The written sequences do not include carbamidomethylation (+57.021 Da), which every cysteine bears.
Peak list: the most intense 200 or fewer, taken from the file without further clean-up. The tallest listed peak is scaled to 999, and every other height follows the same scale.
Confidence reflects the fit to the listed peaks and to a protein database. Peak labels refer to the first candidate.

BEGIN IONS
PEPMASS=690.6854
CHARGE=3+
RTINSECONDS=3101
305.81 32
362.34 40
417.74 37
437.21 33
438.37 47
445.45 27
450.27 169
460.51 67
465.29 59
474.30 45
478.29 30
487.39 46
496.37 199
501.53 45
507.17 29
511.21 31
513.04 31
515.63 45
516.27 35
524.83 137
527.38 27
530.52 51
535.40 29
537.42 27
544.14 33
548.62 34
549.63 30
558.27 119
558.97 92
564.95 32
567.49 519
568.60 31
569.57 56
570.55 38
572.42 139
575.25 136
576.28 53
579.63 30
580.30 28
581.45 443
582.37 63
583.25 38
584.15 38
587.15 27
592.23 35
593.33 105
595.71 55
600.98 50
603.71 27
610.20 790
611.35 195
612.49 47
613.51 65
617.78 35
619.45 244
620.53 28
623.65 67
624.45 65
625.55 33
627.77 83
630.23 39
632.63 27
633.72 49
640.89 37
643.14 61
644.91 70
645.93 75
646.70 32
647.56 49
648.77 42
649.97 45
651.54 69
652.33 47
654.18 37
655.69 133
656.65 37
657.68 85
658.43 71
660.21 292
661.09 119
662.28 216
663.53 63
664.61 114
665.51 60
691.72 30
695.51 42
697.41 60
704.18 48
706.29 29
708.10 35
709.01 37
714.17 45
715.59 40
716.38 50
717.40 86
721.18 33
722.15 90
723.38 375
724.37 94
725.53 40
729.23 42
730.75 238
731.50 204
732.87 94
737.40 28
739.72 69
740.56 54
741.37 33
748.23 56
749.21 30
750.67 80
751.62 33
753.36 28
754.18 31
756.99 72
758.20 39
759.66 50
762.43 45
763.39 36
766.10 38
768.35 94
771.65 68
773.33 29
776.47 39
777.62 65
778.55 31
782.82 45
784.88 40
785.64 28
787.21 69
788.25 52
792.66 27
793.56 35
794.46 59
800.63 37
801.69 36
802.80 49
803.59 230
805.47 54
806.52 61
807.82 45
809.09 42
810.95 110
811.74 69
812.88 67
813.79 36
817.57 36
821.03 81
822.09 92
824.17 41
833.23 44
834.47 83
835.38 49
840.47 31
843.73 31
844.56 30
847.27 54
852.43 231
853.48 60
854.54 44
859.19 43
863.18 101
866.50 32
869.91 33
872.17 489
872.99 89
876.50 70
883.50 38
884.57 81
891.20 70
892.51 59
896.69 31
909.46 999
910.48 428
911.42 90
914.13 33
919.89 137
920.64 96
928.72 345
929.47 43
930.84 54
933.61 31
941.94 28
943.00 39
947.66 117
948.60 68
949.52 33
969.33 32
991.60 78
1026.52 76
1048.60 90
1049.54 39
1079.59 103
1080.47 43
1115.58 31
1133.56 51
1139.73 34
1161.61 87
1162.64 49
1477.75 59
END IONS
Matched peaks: y4 450.27, y5 610.20, y6 723.38, y7 852.43, y8 909.46, y10 1079.59, y14 1477.75, y15++ 803.59, y16++ 872.17, y17++ 928.72, y17+++ 619.45, b4 465.29, b5 593.33, b7 805.47, b8 876.50, b9 991.60, b9++ 496.37, b10 1048.60, b10++ 524.83, b11 1161.61, b11++ 581.45, b15++ 810.95, b16++ 884.57, y7-H2O 834.47, b11-H2O++ 572.42, b14-H2O++ 722.15, y5 isotope 611.35, y6 isotope 724.37, y7 isotope 853.48, y8 isotope 910.48, b10 isotope 1049.54, y10 isotope 1080.47, b11 isotope 1162.64
Candidates:
1. TLIHKPDADGIGEICFAGR | secure
PTMs: only the fixed ones | Chemical formula: C90H144N26O28S | Theoretical neutral mass: 2069.0364 Da | Intensity explained: 41% | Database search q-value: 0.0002 | Protein: Long-chain-fatty-acid--CoA ligase ACSBG2 (ACSBG2, Q5ZKR7) | Protein's organism: Gallus gallus

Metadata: The biological source of the sample is Gallus gallus. The sample: material: spermatozoa. The protease here was trypsin. Source instrument: LTQ Orbitrap Velos. The fragment scans are low resolution (about ±0.5 m/z).